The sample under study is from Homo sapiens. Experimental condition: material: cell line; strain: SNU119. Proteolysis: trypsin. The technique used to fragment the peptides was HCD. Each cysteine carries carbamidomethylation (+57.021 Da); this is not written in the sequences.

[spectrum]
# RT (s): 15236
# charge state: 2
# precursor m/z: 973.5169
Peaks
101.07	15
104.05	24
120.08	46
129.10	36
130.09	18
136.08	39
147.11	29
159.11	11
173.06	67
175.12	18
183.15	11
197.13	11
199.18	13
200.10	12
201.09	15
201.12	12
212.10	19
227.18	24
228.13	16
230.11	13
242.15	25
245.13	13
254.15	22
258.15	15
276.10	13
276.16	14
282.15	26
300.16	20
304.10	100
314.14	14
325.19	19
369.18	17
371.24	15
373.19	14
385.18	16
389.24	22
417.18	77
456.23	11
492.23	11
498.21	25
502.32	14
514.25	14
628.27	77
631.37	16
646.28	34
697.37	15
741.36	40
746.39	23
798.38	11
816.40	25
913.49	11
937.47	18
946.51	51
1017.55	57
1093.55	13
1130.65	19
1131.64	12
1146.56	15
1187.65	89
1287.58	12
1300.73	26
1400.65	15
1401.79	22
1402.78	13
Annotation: y1+ at 147.11 | y2+ at 276.16 | y3+ at 389.24 | y4+ at 502.32 | y6+ at 746.39 | y8+ at 946.51 | y9+ at 1017.55 | y11+ at 1187.65 | y12+ at 1300.73 | y13+ at 1401.79 | b1+ at 173.06 | b2+ at 304.10 | b3+ at 417.18 | b5+ at 646.28 | b7+ at 816.40 | y1-H2O+ at 129.10 | y1-NH3+ at 130.09 | y2-H2O+ at 258.15 | b5-H2O+ at 628.27 | b6-H2O+ at 741.36 | b7-H2O+ at 798.38 | a2+ at 276.10 | int. LI-CO at 199.18 | int. SI at 201.12 | int. QT-H2O at 212.10 | int. LI at 227.18 | int. QT at 230.11 | int. LQ at 242.15 | int. ML at 245.13 | int. MLQ at 373.19 | imm(Q) at 101.07 | imm(M) at 104.05
Top hit: [Carbamyl]-EMLQTLGLASIDELIEK
Est. probability: 99%
Alternative assignments: none
Chemical formula: C84H144N20O30S
Theoretical neutral mass: 1945.0078 Da
Cleavages seen: 14 of 16
Protein match: Glycine dehydrogenase (decarboxylating), mitochondrial (GLDC, P23378)
Protein's organism: Homo sapiens
Measured neutral mass: 1945.019 Da